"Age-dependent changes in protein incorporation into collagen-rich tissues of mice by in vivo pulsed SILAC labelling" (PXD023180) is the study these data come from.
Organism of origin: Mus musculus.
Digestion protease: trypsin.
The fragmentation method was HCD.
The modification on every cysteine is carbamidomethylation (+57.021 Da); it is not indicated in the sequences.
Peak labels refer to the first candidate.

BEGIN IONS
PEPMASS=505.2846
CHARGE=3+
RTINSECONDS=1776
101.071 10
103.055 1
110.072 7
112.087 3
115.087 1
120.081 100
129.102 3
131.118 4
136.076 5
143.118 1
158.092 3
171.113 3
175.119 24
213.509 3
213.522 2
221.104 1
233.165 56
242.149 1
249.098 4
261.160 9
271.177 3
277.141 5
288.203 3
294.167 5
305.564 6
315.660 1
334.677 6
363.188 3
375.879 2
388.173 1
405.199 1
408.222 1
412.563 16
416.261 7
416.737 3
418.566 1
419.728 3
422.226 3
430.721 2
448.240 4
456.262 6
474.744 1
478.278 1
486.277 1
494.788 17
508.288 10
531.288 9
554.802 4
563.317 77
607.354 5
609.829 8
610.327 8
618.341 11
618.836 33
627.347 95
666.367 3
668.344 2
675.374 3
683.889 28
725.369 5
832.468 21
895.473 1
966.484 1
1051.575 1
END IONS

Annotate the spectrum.
120.081 -> Imm-F | 627.347 -> y10 2+ | 563.317 -> y9 2+ | 233.165 -> a2 | 618.836 -> y10-NH3 2+ | 683.889 -> y11 2+ | 175.119 -> y1 | 832.468 -> y7 | 494.788 -> y8 2+ | 508.288 -> y4 | 101.071 -> Imm-Q | 261.160 -> b2 | 110.072 -> Imm-H | 456.262 -> y11 3+ | 607.354 -> y5 | 136.076 -> Imm-Y | 294.167 -> int. HR | 554.802 -> y9-NH3 2+ | 158.092 -> y1-NH3 | 416.737 -> y7 2+ | 288.203 -> y2 | 271.177 -> y2-NH3 | 112.087 -> Imm-R-NH3 | 675.374 -> y11-NH3 2+ | 422.226 -> int. QHR | 375.879 -> y9 3+ | 242.149 -> int. LQ | 408.222 -> y7-NH3 2+ | 486.277 -> y8-NH3 2+ | 418.566 -> y10 3+

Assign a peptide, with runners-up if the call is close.
FLQHRPQVGYIR
Match probability: 0.99